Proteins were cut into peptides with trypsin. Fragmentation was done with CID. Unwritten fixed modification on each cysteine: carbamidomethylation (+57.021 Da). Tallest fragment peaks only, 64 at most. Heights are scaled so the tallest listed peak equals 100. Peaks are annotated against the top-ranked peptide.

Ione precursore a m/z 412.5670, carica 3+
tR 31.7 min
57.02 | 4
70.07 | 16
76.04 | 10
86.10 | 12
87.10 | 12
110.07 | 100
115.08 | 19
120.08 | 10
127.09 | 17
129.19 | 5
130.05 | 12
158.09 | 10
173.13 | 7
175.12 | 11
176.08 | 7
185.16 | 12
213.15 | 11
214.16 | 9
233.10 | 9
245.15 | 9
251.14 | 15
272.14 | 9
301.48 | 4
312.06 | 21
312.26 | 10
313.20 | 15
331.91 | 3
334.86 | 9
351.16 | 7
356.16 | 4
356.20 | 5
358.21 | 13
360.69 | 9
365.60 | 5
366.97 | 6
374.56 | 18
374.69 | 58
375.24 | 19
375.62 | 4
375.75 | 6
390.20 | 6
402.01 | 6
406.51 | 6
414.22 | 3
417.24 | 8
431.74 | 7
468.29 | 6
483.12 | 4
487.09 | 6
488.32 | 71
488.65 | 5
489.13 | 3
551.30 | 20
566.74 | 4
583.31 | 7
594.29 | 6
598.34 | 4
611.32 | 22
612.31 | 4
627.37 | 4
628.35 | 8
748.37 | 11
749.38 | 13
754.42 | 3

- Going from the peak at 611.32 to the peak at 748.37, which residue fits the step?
  A difference of 137.05 is observed; it matches histidine (H), residue mass 137.06.

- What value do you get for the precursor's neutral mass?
  Neutral mass: 1234.679 Da; formula: (m/z − 1.00728) × 3.

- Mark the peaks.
  y1 +R 175.12
y3 +VT 375.24
y4 +L 488.32
y5^2+ +H 313.20
y6 +E 754.42
b2 +DR 272.14
b5 +IPE 611.32
b6 +H 748.37
b6^2+ 374.69
y1-NH3 158.09
y3-NH3 358.21
y7-H2O^2+ 417.24
b5-NH3 594.29
imm. P 70.07
imm. L/I 86.10
imm. H 110.07

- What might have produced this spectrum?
  DRIPEHLVTR, very high

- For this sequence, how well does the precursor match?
  The mass error is +0.8 ppm, as the calculated m/z is 412.5667.

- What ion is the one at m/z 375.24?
  m/z 375.24 represents y3, namely the last 3 residues (VTR), charge 1+.